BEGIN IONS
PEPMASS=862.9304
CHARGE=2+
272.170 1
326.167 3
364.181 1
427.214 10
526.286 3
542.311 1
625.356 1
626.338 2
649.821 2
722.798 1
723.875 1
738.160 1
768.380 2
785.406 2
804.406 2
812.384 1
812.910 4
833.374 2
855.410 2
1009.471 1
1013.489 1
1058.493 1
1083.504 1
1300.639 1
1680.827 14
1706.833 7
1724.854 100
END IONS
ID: TPVEVVGEEGGENRPR - probable
Mods: none | Calculated monoisotopic mass: 1723.8489 Da | Precursor error: -1.6 ppm | Matched intensity: 72% | Cleavages seen: 6 of 15 | Protein match: Coiled-coil domain-containing protein 81 (Ccdc81, Q9D5W4) | Residues: 222-237 | Order not fixed by the main ion series: T1-E4, G7-E9, G10-E12, N13-R14, P15-R16
Ion assignments: y2 (272.170), b4 (427.214), b5 (526.286), y4 (542.311), b6 (625.356), y12++ (649.821), y7-NH3 (768.380), y7 (785.406), p (1724.854)

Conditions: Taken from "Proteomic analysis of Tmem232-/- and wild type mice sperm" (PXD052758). Taxonomy: Mus musculus. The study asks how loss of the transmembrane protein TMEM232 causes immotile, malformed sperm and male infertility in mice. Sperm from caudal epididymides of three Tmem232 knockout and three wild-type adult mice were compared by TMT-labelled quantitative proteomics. Enzyme used for proteolysis: trypsin. Note that the instrument was timsTOF Pro. These are deconvoluted peaks, so an ion of higher charge, the precursor included, can appear at its 1+ m/z.